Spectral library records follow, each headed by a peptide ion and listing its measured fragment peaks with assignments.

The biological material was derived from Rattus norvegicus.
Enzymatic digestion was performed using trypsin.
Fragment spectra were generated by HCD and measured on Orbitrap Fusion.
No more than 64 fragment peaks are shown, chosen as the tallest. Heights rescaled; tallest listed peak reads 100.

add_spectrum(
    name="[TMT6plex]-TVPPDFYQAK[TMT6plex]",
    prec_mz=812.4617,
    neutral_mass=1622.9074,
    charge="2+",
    mass_to_charge=[120.081, 136.076, 173.149, 175.156, 176.159, 185.092, 186.153, 188.159, 213.087, 230.170, 230.176, 248.180, 259.197, 283.144, 287.191, 303.223, 310.139, 313.207, 330.233, 331.218, 332.160, 358.265, 360.155, 376.276, 384.281, 386.260, 402.291, 412.275, 429.213, 430.286, 447.313, 457.207, 495.223, 527.339, 557.361, 558.345, 575.370, 592.276, 597.821, 598.322, 620.271, 637.296, 738.433, 740.420, 748.329, 749.331, 792.374, 820.370, 838.382, 885.500, 886.503, 887.487, 966.475, 1000.527, 1001.530, 1036.512, 1037.510, 1039.514, 1041.511, 1097.581, 1098.582, 1178.608, 1194.629, 1195.634],
    height=[4, 6, 9, 4, 7, 3, 4, 6, 14, 76, 4, 9, 2, 5, 17, 33, 19, 14, 3, 100, 2, 6, 11, 26, 4, 6, 28, 9, 11, 38, 24, 11, 5, 3, 3, 4, 17, 7, 3, 13, 6, 7, 11, 7, 4, 6, 4, 3, 2, 11, 14, 3, 3, 4, 6, 2, 5, 4, 3, 7, 14, 5, 8, 28],
    ann=["immonium F", "immonium Y", "", "", "", "int PD-CO", "", "", "int PD", "tag ion", "", "", "", "", "", "a1", "int PPD", "", "", "b1", "", "y1-H2O", "int PDF", "y1", "", "", "a2", "b2-H2O", "", "b2", "y2", "int PPDF", "", "b3", "y3-H2O", "y3-NH3", "y3", "", "y8(2+)", "", "int PPDFY", "", "y4", "", "int PPDFYQ", "", "", "", "", "y5", "", "", "", "y6", "", "", "", "", "", "y7", "", "", "y8", ""]
)
Estimated probability: 0.99

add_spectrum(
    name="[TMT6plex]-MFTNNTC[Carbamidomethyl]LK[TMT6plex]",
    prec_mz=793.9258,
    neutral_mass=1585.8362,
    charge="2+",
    mass_to_charge=[120.081, 136.075, 153.066, 157.954, 173.149, 175.156, 176.159, 186.153, 188.159, 194.119, 199.493, 216.098, 229.093, 229.167, 229.186, 230.170, 230.176, 231.113, 232.360, 240.364, 248.180, 260.536, 312.130, 315.259, 330.268, 333.216, 346.515, 361.211, 376.277, 386.339, 480.284, 489.360, 508.280, 565.302, 581.334, 591.314, 609.327, 649.391, 678.349, 695.377, 712.650, 723.370, 750.440, 771.915, 776.399, 809.417, 837.413, 864.482, 910.466, 923.686, 938.461, 961.497, 978.523, 1070.497, 1079.573, 1098.494, 1172.277, 1211.578, 1212.560, 1226.640, 1428.724, 1429.719, 1431.726, 1505.384],
    height=[3, 2, 2, 1, 5, 3, 4, 5, 10, 1, 1, 3, 2, 1, 2, 100, 6, 2, 2, 1, 11, 1, 2, 3, 2, 24, 2, 34, 17, 2, 7, 8, 15, 3, 4, 2, 8, 11, 2, 3, 2, 8, 8, 2, 2, 4, 9, 6, 2, 2, 2, 2, 4, 5, 4, 5, 2, 2, 2, 3, 2, 4, 3, 2],
    ann=["immonium F", "", "", "", "", "", "", "", "", "", "", "int TN", "int NN", "", "", "tag ion", "", "", "", "", "", "", "", "", "", "a1", "", "b1", "y1", "", "a2", "y2", "b2", "", "a3", "b3-H2O", "b3", "y3", "", "a4", "", "b4", "y4", "", "", "a5", "b5", "y5", "a6", "", "b6", "y6-NH3", "y6", "a7", "y7", "b7", "", "b8", "", "y8", "", "", "", ""]
)
Estimated probability: 0.99

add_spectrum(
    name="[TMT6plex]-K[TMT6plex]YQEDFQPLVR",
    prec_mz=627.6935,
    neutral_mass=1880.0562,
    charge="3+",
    mass_to_charge=[120.081, 136.076, 175.119, 176.160, 183.149, 188.160, 211.144, 214.119, 230.170, 248.181, 257.161, 273.212, 280.220, 294.218, 328.162, 340.190, 345.198, 361.752, 376.276, 382.735, 390.763, 394.735, 396.733, 407.303, 425.782, 439.779, 453.275, 457.826, 467.298, 471.824, 473.329, 484.324, 487.785, 490.303, 493.345, 504.301, 505.319, 507.342, 525.299, 561.814, 561.875, 575.871, 586.413, 635.349, 636.365, 643.862, 669.377, 669.415, 679.373, 683.466, 685.380, 699.378, 700.456, 701.403, 715.456, 759.451, 780.519, 861.974, 862.473, 874.479, 910.593, 1003.520, 1294.641, 1295.643],
    height=[16, 13, 41, 7, 18, 7, 14, 9, 78, 31, 7, 8, 19, 11, 7, 12, 21, 10, 28, 15, 15, 7, 7, 7, 12, 11, 7, 10, 13, 36, 48, 20, 9, 9, 8, 7, 9, 35, 8, 100, 9, 9, 24, 23, 9, 22, 9, 15, 9, 11, 13, 36, 7, 9, 9, 30, 18, 11, 23, 9, 12, 7, 8, 8],
    ann=["immonium F", "immonium Y", "y1", "", "", "", "", "", "tag ion", "", "y2-NH3", "", "", "b1(2+)", "", "", "", "", "", "", "", "", "", "", "", "b3(2+)", "", "", "y4-NH3", "", "", "y4", "", "", "", "b4(2+)", "", "", "", "b5(2+)", "", "", "", "b6(2+)", "", "", "", "", "", "", "", "b7(2+)", "", "", "", "y6", "", "", "", "y7", "", "y8", "y10", "y10 iso1"]
)
Estimated probability: 0.99

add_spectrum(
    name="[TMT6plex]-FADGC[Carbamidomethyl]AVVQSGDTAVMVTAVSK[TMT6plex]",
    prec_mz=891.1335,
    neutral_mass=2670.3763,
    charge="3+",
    mass_to_charge=[120.081, 136.075, 138.055, 159.091, 169.133, 175.119, 181.598, 183.113, 183.149, 186.153, 198.087, 199.071, 203.121, 216.098, 217.082, 227.066, 228.134, 230.170, 230.176, 231.115, 248.181, 256.093, 270.108, 274.103, 310.174, 315.259, 343.125, 345.177, 345.197, 370.136, 376.276, 377.239, 380.696, 388.147, 414.162, 426.200, 448.276, 453.173, 463.308, 471.183, 475.734, 500.805, 536.324, 562.377, 563.303, 620.325, 632.814, 633.414, 689.346, 690.890, 692.360, 734.461, 752.360, 780.355, 823.397, 833.530, 851.392, 922.466, 950.460, 964.571, 1049.528, 1063.639, 1071.639, 1177.587],
    height=[12, 8, 5, 9, 5, 10, 19, 5, 5, 5, 7, 8, 10, 5, 8, 11, 11, 91, 5, 5, 30, 8, 5, 5, 8, 6, 10, 5, 5, 8, 57, 17, 13, 7, 6, 10, 8, 5, 62, 5, 14, 5, 9, 38, 41, 10, 5, 22, 19, 5, 8, 34, 14, 41, 16, 14, 98, 18, 100, 13, 53, 5, 5, 19],
    ann=["immonium F", "", "", "", "", "", "", "", "", "", "int QS-H2O", "int DT-H2O", "int VM-CO", "int QS", "int DT", "", "int VQ", "tag ion", "", "int VM", "", "int GDT-H2O", "", "int GDT", "", "", "", "", "", "", "y1", "b1", "", "int QSGD", "", "", "b2", "", "y2", "", "", "", "", "y3", "b3", "b4", "", "y4", "", "", "", "y5", "a5", "b5", "a6", "y6", "b6", "a7", "b7", "y7", "b8", "y8", "", "b9"]
)
Estimated probability: 0.99

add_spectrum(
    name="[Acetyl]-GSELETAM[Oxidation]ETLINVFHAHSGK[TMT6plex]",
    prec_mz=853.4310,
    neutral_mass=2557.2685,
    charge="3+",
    mass_to_charge=[120.081, 136.076, 138.055, 169.061, 187.071, 187.144, 195.076, 197.128, 199.071, 209.103, 213.087, 215.139, 217.082, 228.134, 230.170, 243.134, 259.075, 270.109, 277.085, 284.124, 288.119, 289.097, 298.103, 314.134, 316.114, 326.171, 328.151, 329.198, 344.182, 356.172, 360.122, 367.161, 376.277, 378.133, 385.172, 411.187, 429.198, 431.160, 433.246, 433.298, 506.780, 507.316, 520.330, 569.284, 613.336, 618.347, 636.359, 641.278, 657.389, 669.878, 726.421, 728.426, 731.430, 765.402, 776.945, 846.456, 865.485, 912.469, 975.498, 1012.553, 1046.536, 1111.622, 1225.663, 1338.747],
    height=[9, 5, 7, 13, 11, 5, 7, 8, 46, 9, 14, 12, 19, 7, 35, 14, 5, 16, 13, 6, 9, 6, 100, 7, 53, 13, 5, 6, 7, 7, 7, 6, 22, 8, 6, 6, 31, 7, 11, 29, 9, 6, 55, 5, 10, 10, 7, 7, 64, 10, 6, 50, 6, 7, 5, 17, 30, 6, 16, 30, 15, 6, 15, 6],
    ann=["immonium F", "", "", "b2-H2O", "b2", "int TL-CO", "", "int TL-H2O", "int SE-H2O", "int HA", "", "int TL", "int SE", "int IN", "tag ion", "int EL", "int M[Oxidation]E-H2O", "", "int M[Oxidation]E", "", "a3", "", "b3-H2O", "", "b3", "int LET-H2O", "", "y4(2+)", "int LET", "int FHA", "int M[Oxidation]ET-H2O", "", "y1", "int M[Oxidation]ET", "", "b4-H2O", "b4", "", "y6(2+)", "y2", "y7(2+)", "", "y3", "", "y9(2+)", "", "", "b6-H2O", "y4", "y10(2+)", "y11(2+)", "y5", "", "", "y12(2+)", "", "y6", "", "", "y7", "", "y8", "y9", "y10"]
)
Estimated probability: 0.99

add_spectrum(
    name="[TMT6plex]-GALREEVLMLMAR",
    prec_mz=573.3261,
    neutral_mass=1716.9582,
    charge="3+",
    mass_to_charge=[120.081, 158.092, 169.133, 175.119, 217.137, 229.130, 230.170, 248.181, 287.192, 314.211, 315.259, 329.239, 343.255, 356.164, 358.229, 360.170, 364.735, 365.238, 376.276, 377.197, 429.257, 442.323, 443.253, 463.308, 471.313, 475.345, 490.281, 492.788, 500.349, 513.335, 524.352, 524.854, 535.332, 544.331, 549.330, 556.374, 557.351, 576.393, 577.395, 600.851, 610.388, 614.850, 621.321, 644.359, 657.395, 671.393, 671.894, 690.435, 691.438, 709.335, 734.406, 736.913, 739.430, 745.407, 780.424, 780.924, 781.425, 814.450, 833.473, 868.473, 962.518, 1091.556, 1097.651, 1228.692],
    height=[43, 17, 9, 63, 14, 18, 100, 29, 9, 17, 9, 12, 15, 13, 22, 9, 11, 16, 53, 11, 22, 10, 28, 31, 22, 12, 18, 23, 10, 9, 10, 10, 21, 12, 54, 10, 8, 9, 10, 20, 18, 62, 31, 8, 20, 28, 29, 16, 17, 10, 33, 9, 22, 14, 17, 34, 40, 22, 24, 33, 11, 13, 9, 11],
    ann=["", "y1-NH3", "", "y1", "", "y2-NH3", "tag ion", "", "b1", "b4(2+)", "", "", "", "", "b2", "y3-NH3", "", "", "", "y3", "", "", "b6(2+)", "", "b3", "", "y4", "b7(2+)", "", "", "", "", "", "", "b8(2+)", "", "", "", "", "", "b4-NH3", "b9(2+)", "y5", "", "", "b10(2+)", "b10(2+) iso1", "", "", "", "y6", "b11(2+)", "b5-NH3", "", "", "", "", "", "y7", "b6-NH3", "y8", "y9", "b8", "b9"]
)
Estimated probability: 0.99